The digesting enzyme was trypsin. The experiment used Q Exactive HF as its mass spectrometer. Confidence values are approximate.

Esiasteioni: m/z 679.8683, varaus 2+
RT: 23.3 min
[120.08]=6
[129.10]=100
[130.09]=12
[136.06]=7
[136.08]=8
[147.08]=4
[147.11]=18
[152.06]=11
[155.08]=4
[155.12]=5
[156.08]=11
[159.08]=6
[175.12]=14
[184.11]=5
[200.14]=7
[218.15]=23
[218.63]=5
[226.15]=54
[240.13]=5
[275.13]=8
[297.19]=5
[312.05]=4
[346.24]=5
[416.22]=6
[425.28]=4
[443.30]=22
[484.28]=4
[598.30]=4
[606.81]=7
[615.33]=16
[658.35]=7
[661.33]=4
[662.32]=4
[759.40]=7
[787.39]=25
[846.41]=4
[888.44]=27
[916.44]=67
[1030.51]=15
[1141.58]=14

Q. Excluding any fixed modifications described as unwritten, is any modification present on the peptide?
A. No reportable modification.

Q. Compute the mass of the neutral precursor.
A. Neutral mass = 2 × (m/z − 1.00728) = 1357.722 Da.

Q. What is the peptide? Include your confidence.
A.
1. ASTRLEEEPKAK (99%)

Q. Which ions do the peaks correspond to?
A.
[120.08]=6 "unassigned"
[129.10]=100 "y1-H2O"
[130.09]=12 "y1-NH3"
[136.06]=7 "unassigned"
[136.08]=8 "unassigned"
[147.08]=4 "unassigned"
[147.11]=18 "y1"
[152.06]=11 "unassigned"
[155.08]=4 "unassigned"
[155.12]=5 "unassigned"
[156.08]=11 "unassigned"
[159.08]=6 "b2"
[175.12]=14 "unassigned"
[184.11]=5 "unassigned"
[200.14]=7 "y2-H2O"
[218.15]=23 "y2"
[218.63]=5 "unassigned"
[226.15]=54 "unassigned"
[240.13]=5 "unassigned"
[275.13]=8 "unassigned"
[297.19]=5 "int(PKA)"
[312.05]=4 "unassigned"
[346.24]=5 "y3"
[416.22]=6 "b4"
[425.28]=4 "unassigned"
[443.30]=22 "y4"
[484.28]=4 "unassigned"
[598.30]=4 "b11-NH3 2+"
[606.81]=7 "b11 2+"
[615.33]=16 "unassigned"
[658.35]=7 "b6"
[661.33]=4 "unassigned"
[662.32]=4 "unassigned"
[759.40]=7 "a7"
[787.39]=25 "b7"
[846.41]=4 "unassigned"
[888.44]=27 "a8"
[916.44]=67 "b8"
[1030.51]=15 "unassigned"
[1141.58]=14 "b10"